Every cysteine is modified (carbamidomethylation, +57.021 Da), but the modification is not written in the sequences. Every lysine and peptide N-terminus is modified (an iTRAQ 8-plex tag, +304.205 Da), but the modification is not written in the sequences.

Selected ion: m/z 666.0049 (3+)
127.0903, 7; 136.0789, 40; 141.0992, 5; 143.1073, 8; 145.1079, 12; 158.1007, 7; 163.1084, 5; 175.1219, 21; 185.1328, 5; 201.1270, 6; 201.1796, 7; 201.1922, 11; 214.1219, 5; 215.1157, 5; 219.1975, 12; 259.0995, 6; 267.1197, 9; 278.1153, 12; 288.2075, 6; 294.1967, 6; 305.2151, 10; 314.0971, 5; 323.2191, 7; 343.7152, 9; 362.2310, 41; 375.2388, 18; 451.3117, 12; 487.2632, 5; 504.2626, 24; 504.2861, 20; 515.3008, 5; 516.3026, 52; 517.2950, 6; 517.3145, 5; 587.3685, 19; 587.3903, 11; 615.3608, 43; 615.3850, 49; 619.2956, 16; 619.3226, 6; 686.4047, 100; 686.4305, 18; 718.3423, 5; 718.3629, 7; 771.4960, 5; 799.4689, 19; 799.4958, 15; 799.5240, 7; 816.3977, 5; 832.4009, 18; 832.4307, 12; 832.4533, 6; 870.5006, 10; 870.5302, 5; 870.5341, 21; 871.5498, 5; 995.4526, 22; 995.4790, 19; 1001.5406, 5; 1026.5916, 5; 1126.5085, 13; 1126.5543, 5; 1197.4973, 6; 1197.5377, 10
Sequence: GPGVALAMYNVDESIR
ID confidence: 99%
Mods: only the fixed ones | Molecular formula: C80[13C]7H142N23[15N]O27S | Theoretical neutral mass: 1995.0402 Da | Share of listed intensity explained: 48% | Backbone bonds with an ion: 14 of 15 | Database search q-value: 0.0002 | Precursor neutral mass: 1994.993 Da | Order not shown by the fragments: P2-G3
Fragment assignments:
- y1, 175.1219
- y2, 288.2075
- y3, 375.2388
- y4, 504.2861
- y5, 619.2956
- y6, 718.3629
- y7, 832.4307
- y8, 995.4790
- y9, 1126.5085
- y10, 1197.5377
- b1, 362.2310
- b3, 516.3026
- b4, 615.3850
- b5, 686.4047
- b6, 799.4958
- b7, 870.5341
- internal YN, 278.1153

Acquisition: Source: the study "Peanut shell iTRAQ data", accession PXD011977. Material from Arachis hypogaea was analysed. Conditions of this sample: run type: fraction series; material: shell; extract: high-pH reversed-phase peptide fraction; itraq channels: mixed treatment conditions. Protease for the digest: trypsin. Instrument: TripleTOF 5600.